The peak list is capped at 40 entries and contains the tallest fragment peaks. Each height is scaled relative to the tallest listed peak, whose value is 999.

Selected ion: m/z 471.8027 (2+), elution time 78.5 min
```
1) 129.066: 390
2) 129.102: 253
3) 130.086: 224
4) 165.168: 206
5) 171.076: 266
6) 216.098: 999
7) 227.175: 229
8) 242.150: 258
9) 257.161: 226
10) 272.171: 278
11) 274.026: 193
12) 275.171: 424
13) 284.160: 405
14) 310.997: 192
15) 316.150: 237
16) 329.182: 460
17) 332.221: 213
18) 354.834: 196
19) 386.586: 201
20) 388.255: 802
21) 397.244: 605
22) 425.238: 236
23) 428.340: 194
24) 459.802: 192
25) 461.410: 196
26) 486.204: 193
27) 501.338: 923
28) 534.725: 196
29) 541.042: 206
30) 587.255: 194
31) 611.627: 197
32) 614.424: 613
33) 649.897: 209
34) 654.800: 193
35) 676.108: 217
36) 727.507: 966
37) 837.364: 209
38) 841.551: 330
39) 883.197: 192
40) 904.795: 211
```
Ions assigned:
129.102: y1-18
130.086: y1-17
216.098: b2
227.175: int. LL
242.150: int. LQ
257.161: y2-18
275.171: y2
329.182: b3
388.255: y3
425.238: b4-17
501.338: y4
614.424: y5
727.507: y6
841.551: y7
Suggested sequence: TNLLLLQK, probability 99%
Monoisotopic mass: 941.5910 Da; Intensity explained: 53%; Backbone bonds with an ion: 6 of 7; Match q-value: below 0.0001; Taxon: Chlamydomonas reinhardtii; Measured neutral mass: 941.591 Da; Order taken from the database: Q7-K8

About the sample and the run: The sample under study is from Chlamydomonas reinhardtii. Sample details: material: soluble secretome of mating gametes; extract: SDS-PAGE gel slice, tryptic digest. The protease here was trypsin. What were the spectra measured on? Orbitrap Fusion.